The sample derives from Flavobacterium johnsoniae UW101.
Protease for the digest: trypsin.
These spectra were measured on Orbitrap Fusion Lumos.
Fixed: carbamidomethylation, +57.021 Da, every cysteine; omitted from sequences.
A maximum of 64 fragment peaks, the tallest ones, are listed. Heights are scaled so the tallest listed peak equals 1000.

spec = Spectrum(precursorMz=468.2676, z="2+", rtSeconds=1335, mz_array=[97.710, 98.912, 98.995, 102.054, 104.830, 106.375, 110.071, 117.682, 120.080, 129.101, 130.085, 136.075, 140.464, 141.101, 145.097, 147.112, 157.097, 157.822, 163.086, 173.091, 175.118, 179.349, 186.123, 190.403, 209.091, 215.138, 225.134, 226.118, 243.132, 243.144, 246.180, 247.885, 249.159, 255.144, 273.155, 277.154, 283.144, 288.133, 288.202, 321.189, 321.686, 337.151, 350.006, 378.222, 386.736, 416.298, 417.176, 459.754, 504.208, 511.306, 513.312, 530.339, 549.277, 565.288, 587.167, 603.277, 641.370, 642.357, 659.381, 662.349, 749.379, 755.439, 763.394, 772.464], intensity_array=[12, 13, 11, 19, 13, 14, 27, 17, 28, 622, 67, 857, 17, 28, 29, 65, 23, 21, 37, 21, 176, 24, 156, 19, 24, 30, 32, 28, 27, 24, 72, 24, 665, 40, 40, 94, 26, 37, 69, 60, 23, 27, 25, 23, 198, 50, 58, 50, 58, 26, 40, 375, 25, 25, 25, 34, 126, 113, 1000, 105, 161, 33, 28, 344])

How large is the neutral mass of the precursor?
It is 934.521 Da, since (m/z − 1.00728) × 2 gives that value.

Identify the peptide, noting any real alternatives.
{"YLENKIR": "99%"}

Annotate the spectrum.
175.118 is y1, 288.202 is y2, 416.298 is y3, 530.339 is y4, 659.381 is y5, 772.464 is y6, 386.736 is y6++, 277.154 is b2, 513.312 is y4-NH3, 641.370 is y5-H2O, 642.357 is y5-NH3, 321.189 is y5-H2O++, 755.439 is y6-NH3, 378.222 is y6-NH3++, 249.159 is a2, 459.754 is parent-NH3++, 215.138 is int(LE-CO), 243.132 is int(LE), 243.144 is int(NK), 102.054 is immonium E, 136.075 is immonium Y